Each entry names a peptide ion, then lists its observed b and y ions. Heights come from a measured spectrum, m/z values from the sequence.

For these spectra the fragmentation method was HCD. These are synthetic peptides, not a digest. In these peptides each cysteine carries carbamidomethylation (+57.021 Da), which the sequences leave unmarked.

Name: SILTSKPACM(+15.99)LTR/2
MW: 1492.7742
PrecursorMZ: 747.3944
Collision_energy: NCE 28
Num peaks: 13
175.119 14 y(1)+
201.123 31 b(2)+
314.207 17 b(3)+
415.255 14 b(4)+
432.707 9 y(7)++
590.794 22 y(10)++
630.382 7 b(6)+
647.336 38 y(11)++
864.407 100 y(7)+
992.502 15 y(8)+
1079.534 16 y(9)+
1180.581 20 y(10)+
1293.665 11 y(11)+

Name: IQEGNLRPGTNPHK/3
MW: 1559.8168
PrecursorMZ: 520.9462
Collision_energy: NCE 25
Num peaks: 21
147.113 2 y(1)+
242.150 19 b(2)+
284.172 1 y(2)+
371.193 2 b(3)+
375.698 1 y(7)++
381.224 1 y(3)+
406.225 1 b(7)++
428.214 1 b(4)+
453.749 1 y(8)++
454.751 1 b(8)++
483.262 6 b(9)++
510.291 1 y(9)++
567.312 1 y(10)++
590.807 1 b(11)++
595.823 18 y(11)++
655.341 1 b(6)+
660.344 100 y(12)++
707.863 1 b(13)++
724.374 31 y(13)++
750.389 2 y(7)+
811.442 1 b(7)+

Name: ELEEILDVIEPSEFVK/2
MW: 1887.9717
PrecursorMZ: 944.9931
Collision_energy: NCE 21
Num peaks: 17
147.113 23 y(1)+
372.177 17 b(3)+
393.250 14 y(3)+
501.219 43 b(4)+
614.303 51 b(5)+
706.377 86 y(6)+
727.387 44 b(6)+
835.420 81 y(7)+
842.414 60 b(7)+
941.483 70 b(8)+
948.504 100 y(8)+
1047.572 42 y(9)+
1054.567 48 b(9)+
1162.599 75 y(10)+
1183.609 30 b(10)+
1275.683 65 y(11)+
1388.767 15 y(12)+

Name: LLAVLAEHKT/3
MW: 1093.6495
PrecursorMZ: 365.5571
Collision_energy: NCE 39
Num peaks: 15
120.066 8 y(1)+
193.113 2 y(3)++
227.175 66 b(2)+
248.160 96 y(2)+
293.153 4 y(5)++
298.213 27 b(3)+
349.695 8 y(6)++
385.219 100 y(3)+
397.281 2 b(4)+
399.229 1 y(7)++
514.262 14 y(4)+
585.299 38 y(5)+
698.383 26 y(6)+
797.452 3 y(7)+
868.489 3 y(8)+

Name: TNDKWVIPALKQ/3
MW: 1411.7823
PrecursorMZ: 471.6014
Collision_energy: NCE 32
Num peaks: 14
147.076 13 y(1)+
216.098 8 b(2)+
275.171 38 y(2)+
278.676 43 y(5)++
323.153 1 b(5)++
331.125 9 b(3)+
388.255 19 y(3)+
459.220 16 b(4)+
459.293 14 y(4)+
556.345 100 y(5)+
645.299 43 b(5)+
669.429 4 y(6)+
744.367 79 b(6)+
857.452 6 b(7)+

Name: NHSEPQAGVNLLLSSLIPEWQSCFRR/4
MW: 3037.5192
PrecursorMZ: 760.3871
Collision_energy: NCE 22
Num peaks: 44
175.119 1 y(1)+
252.109 2 b(2)+
339.141 1 b(3)+
347.151 2 b(6)++
382.670 3 b(7)++
411.180 13 b(8)++
460.715 17 b(9)++
468.184 6 b(4)+
517.736 26 b(10)++
520.248 1 y(7)++
574.278 100 b(11)++
584.769 1 y(8)++
593.638 1 y(14)+++
630.820 45 b(12)++
631.333 31 y(15)+++
633.296 12 y(9)++
638.319 1 y(4)+
669.028 1 y(16)+++
687.362 24 b(13)++
689.838 21 y(10)++
693.295 5 b(6)+
707.042 1 y(17)+++
730.878 9 b(14)++
746.380 20 y(11)++
764.332 6 b(7)+
774.394 1 b(15)++
782.751 1 y(20)+++
789.896 28 y(12)++
821.354 11 b(8)+
830.936 1 b(16)++
833.412 74 y(13)++
857.788 2 y(22)+++
887.478 1 b(17)++
889.954 74 y(14)++
920.422 8 b(9)+
946.496 37 y(15)++
1003.038 6 y(16)++
1034.465 6 b(10)+
1060.059 13 y(17)++
1109.594 1 y(18)++
1138.104 1 y(19)++
1147.549 5 b(11)+
1173.623 1 y(20)++
1260.633 1 b(12)+

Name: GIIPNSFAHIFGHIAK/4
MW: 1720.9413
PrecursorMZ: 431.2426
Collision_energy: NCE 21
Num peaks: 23
147.113 2 y(1)+
171.113 11 b(2)+
218.150 2 y(2)+
284.197 6 b(3)+
331.234 1 y(3)+
336.695 1 y(6)++
393.237 2 y(7)++
447.907 1 y(12)+++
461.767 1 y(8)++
468.293 1 y(4)+
469.248 1 b(9)++
480.258 100 y(13)+++
497.285 1 y(9)++
517.953 15 y(14)+++
525.314 2 y(5)+
570.819 1 y(10)++
582.325 1 b(6)+
614.335 7 y(11)++
671.357 12 y(12)++
672.383 11 y(6)+
719.883 9 y(13)++
785.467 3 y(7)+
922.526 1 y(8)+

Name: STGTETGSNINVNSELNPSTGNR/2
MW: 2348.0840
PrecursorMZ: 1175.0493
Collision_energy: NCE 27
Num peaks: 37
175.119 4 y(1)+
189.087 1 b(2)+
289.162 2 y(2)+
346.183 12 y(3)+
347.156 1 b(4)+
447.231 8 y(4)+
476.199 3 b(5)+
534.263 5 y(5)+
577.246 2 b(6)+
631.316 100 y(6)+
634.268 2 b(7)+
721.300 3 b(8)+
745.359 35 y(7)+
835.343 5 b(9)+
858.443 15 y(8)+
937.454 4 y(18)++
948.427 15 b(10)+
987.485 10 y(9)+
1001.975 1 y(19)++
1052.499 1 y(20)++
1062.470 4 b(11)+
1074.517 17 y(10)+
1081.009 4 y(21)++
1161.538 11 b(12)+
1188.560 45 y(11)+
1275.581 3 b(13)+
1287.629 15 y(12)+
1362.613 1 b(14)+
1401.672 41 y(13)+
1491.656 2 b(15)+
1514.756 9 y(14)+
1604.740 4 b(16)+
1628.799 7 y(15)+
1715.831 4 y(16)+
1718.783 8 b(17)+
1772.852 8 y(17)+
1873.900 4 y(18)+

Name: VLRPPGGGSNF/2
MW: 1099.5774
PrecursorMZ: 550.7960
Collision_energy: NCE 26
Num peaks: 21
166.086 59 y(1)+
213.160 32 b(2)+
280.129 25 y(2)+
367.161 4 y(3)+
367.719 4 b(8)++
369.261 100 b(3)+
411.235 10 b(9)++
444.720 6 y(9)++
466.314 4 b(4)+
468.257 38 b(10)++
501.262 6 y(10)++
538.226 2 y(6)+
620.388 11 b(6)+
635.278 5 y(7)+
677.409 12 b(7)+
732.331 82 y(8)+
734.431 29 b(8)+
821.463 59 b(9)+
888.432 67 y(9)+
935.506 61 b(10)+
1001.516 10 y(10)+

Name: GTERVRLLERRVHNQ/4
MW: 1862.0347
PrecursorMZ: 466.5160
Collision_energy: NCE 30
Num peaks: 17
147.076 83 y(1)+
159.076 20 b(2)+
261.119 31 y(2)+
350.198 29 b(6)++
398.178 14 y(3)+
405.228 50 y(6)++
456.272 96 b(11)+++
469.749 10 y(7)++
473.948 18 y(11)+++
489.295 16 b(12)+++
497.247 11 y(4)+
525.982 27 y(12)+++
526.291 19 y(8)++
527.804 73 b(9)++
534.982 65 b(13)+++
572.996 100 b(14)+++
582.833 31 y(9)++